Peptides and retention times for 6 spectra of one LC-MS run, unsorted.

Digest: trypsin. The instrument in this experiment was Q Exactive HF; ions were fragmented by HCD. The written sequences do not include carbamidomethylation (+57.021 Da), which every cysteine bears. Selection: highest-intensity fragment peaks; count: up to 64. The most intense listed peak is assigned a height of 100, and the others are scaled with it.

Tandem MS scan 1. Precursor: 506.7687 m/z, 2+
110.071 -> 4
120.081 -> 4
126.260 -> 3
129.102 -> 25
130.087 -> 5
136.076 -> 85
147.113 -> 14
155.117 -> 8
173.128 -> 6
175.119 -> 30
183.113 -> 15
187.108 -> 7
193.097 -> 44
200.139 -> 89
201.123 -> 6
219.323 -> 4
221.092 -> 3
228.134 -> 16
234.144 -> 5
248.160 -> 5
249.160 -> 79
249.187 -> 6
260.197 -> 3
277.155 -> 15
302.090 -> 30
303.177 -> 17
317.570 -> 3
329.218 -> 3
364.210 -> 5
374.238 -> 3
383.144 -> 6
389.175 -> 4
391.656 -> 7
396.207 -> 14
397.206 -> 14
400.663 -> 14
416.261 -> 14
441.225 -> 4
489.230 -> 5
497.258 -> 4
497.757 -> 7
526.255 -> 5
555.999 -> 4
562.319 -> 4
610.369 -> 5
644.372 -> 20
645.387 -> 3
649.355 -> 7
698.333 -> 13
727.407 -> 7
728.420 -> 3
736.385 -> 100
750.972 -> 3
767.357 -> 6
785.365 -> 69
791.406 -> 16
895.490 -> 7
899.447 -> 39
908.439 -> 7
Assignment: IYSSSNITK (very high)
Annotated peaks: 129.102 is y1-H2O | 130.087 is y1-NH3 | 136.076 is immonium Y | 147.113 is y1 | 248.160 is y2 | 249.160 is a2 | 277.155 is b2 | 441.225 is y8-H2O++ | 562.319 is y5 | 649.355 is y6 | 736.385 is y7 | 899.447 is y8
Recorded at 33.8 min

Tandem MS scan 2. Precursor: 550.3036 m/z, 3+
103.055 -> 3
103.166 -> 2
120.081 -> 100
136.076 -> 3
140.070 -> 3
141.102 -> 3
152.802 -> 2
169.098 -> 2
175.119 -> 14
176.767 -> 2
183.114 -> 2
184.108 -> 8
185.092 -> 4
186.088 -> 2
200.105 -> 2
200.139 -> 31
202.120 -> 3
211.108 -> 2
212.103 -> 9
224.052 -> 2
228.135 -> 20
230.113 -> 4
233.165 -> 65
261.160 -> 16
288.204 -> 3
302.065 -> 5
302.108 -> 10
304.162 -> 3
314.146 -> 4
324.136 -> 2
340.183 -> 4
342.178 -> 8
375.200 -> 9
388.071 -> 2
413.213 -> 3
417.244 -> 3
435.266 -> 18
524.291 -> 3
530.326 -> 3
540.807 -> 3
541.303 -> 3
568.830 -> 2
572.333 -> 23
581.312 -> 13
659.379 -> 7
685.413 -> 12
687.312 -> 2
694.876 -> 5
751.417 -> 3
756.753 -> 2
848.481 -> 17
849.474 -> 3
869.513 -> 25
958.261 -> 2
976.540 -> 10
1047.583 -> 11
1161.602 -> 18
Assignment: FLNINAQYIHFLR (very high)
Annotated peaks: 120.081 is immonium F | 136.076 is immonium Y | 175.119 is y1 | 186.088 is internal-NA | 200.105 is internal-AQ | 200.139 is internal-LN-CO | 228.135 is internal-LN | 233.165 is a2 | 261.160 is b2 | 288.204 is y2 | 314.146 is internal-NAQ | 342.178 is internal-NIN | 375.200 is b3 | 413.213 is internal-NINA | 435.266 is y3 | 524.291 is y8++ | 572.333 is y4 | 581.312 is y9++ | 685.413 is y5 | 694.876 is y11++ | 751.417 is y12++ | 848.481 is y6 | 976.540 is y7 | 1047.583 is y8 | 1161.602 is y9
Recorded at 99.0 min

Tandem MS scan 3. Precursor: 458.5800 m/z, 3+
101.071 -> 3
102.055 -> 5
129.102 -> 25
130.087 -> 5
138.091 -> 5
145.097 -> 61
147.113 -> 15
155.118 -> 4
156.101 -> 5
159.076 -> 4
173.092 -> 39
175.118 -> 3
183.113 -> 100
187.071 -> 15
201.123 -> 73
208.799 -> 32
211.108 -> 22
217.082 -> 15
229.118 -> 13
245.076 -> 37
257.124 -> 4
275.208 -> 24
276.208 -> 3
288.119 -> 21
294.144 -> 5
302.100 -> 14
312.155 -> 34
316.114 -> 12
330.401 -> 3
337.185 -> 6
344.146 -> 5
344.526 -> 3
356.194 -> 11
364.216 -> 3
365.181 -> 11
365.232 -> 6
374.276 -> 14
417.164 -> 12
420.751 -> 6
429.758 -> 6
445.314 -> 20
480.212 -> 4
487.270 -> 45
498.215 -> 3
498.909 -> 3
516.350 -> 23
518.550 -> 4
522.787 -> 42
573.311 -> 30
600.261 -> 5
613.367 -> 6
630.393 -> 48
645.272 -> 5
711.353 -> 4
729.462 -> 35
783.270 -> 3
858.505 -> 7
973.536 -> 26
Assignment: EVTADEVNAAVKK (very high)
Annotated peaks: 102.055 is a1 | 129.102 is y1-H2O | 130.087 is y1-NH3 | 145.097 is internal-TA-CO | 147.113 is y1 | 159.076 is internal-AD-CO | 173.092 is internal-TA | 187.071 is internal-AD | 201.123 is a2 | 211.108 is b2-H2O | 217.082 is internal-DE-CO | 229.118 is b2 | 245.076 is internal-DE | 257.124 is internal-NAA | 275.208 is y2 | 288.119 is internal-TAD | 312.155 is b3-H2O | 316.114 is internal-ADE | 344.146 is internal-DEV | 356.194 is internal-VNAA | 365.232 is y7++ | 374.276 is y3 | 417.164 is internal-TADE | 420.751 is y8-H2O++ | 429.758 is y8++ | 445.314 is y4 | 487.270 is y9++ | 498.215 is b5-H2O | 516.350 is y5 | 522.787 is y10++ | 573.311 is y11++ | 613.367 is y6-NH3 | 630.393 is y6 | 645.272 is b6 | 729.462 is y7 | 858.505 is y8 | 973.536 is y9
Recorded at 42.3 min

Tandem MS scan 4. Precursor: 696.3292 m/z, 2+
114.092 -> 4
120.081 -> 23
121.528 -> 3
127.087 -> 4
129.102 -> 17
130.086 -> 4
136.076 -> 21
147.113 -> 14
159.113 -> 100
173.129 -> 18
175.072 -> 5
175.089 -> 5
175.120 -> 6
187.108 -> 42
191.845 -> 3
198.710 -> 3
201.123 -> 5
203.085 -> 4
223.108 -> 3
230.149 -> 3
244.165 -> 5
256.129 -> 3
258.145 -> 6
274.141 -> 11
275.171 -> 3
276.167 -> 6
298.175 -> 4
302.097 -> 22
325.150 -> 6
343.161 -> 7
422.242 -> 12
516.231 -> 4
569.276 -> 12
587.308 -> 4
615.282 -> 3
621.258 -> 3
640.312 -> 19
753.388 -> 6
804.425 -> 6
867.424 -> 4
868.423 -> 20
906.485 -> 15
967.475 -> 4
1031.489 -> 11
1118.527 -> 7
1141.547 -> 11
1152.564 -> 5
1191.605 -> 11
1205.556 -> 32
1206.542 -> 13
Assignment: SVSSYDLAM[Oxidation]FQK (very high)
Annotated peaks: 120.081 is immonium F | 129.102 is y1-H2O | 130.086 is y1-NH3 | 136.076 is immonium Y | 147.113 is y1 | 159.113 is a2 | 175.072 is internal-SS | 187.108 is b2 | 256.129 is b3-H2O | 258.145 is y2-NH3 | 274.141 is b3 | 275.171 is y2 | 343.161 is b4-H2O | 422.242 is y3 | 569.276 is y4 | 621.258 is b6-H2O | 640.312 is y5 | 753.388 is y6 | 804.425 is y7-CH4SO | 868.423 is y7 | 1031.489 is y8 | 1118.527 is y9 | 1141.547 is y10-CH4SO | 1205.556 is y10
Recorded at 80.5 min

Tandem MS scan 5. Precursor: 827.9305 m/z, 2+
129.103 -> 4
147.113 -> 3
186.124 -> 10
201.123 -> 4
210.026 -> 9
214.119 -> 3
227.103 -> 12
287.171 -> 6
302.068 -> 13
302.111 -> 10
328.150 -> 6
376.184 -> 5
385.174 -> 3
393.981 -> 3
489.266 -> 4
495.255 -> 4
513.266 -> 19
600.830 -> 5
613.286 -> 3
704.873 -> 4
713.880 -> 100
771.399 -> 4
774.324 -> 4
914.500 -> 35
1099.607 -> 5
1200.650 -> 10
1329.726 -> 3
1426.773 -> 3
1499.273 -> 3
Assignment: LDPETGKPTLNLNDK (high)
Annotated peaks: 129.103 is y1-H2O | 147.113 is y1 | 186.124 is internal-GK | 201.123 is a2 | 227.103 is internal-PE | 287.171 is internal-TGK | 328.150 is internal-PET | 376.184 is y3 | 385.174 is internal-PETG | 489.266 is y4 | 513.266 is internal-PETGK | 600.830 is y11++ | 613.286 is b6 | 704.873 is y13-H2O++ | 713.880 is y13++ | 771.399 is y14++ | 914.500 is y8 | 1099.607 is y10 | 1200.650 is y11 | 1329.726 is y12 | 1426.773 is y13
Recorded at 54.9 min

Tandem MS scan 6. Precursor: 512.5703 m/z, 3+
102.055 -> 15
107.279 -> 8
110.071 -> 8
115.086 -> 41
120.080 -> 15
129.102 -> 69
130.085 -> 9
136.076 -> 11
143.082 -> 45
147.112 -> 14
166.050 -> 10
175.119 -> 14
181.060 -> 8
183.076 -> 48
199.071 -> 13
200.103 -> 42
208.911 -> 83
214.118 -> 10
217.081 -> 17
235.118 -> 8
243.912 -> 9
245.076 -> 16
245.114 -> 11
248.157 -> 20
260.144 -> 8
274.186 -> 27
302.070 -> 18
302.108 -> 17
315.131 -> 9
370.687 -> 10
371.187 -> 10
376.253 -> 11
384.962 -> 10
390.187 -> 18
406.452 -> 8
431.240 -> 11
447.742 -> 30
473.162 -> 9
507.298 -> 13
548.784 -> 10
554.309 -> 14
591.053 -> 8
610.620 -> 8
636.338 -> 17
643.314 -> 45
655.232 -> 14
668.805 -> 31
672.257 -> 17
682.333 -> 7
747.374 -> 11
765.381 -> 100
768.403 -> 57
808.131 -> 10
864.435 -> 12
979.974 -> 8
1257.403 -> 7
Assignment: AQDENNVEEMKTK (very high)
Annotated peaks: 102.055 is immonium E | 129.102 is y1-H2O | 130.085 is y1-NH3 | 147.112 is y1 | 183.076 is b2-NH3 | 200.103 is b2 | 248.157 is y2 | 315.131 is b3 | 376.253 is y3 | 473.162 is internal-DENN | 507.298 is y4 | 636.338 is y5 | 655.232 is b6-NH3 | 668.805 is y11++ | 672.257 is b6 | 747.374 is y6-H2O | 765.381 is y6 | 864.435 is y7
Recorded at 27.2 min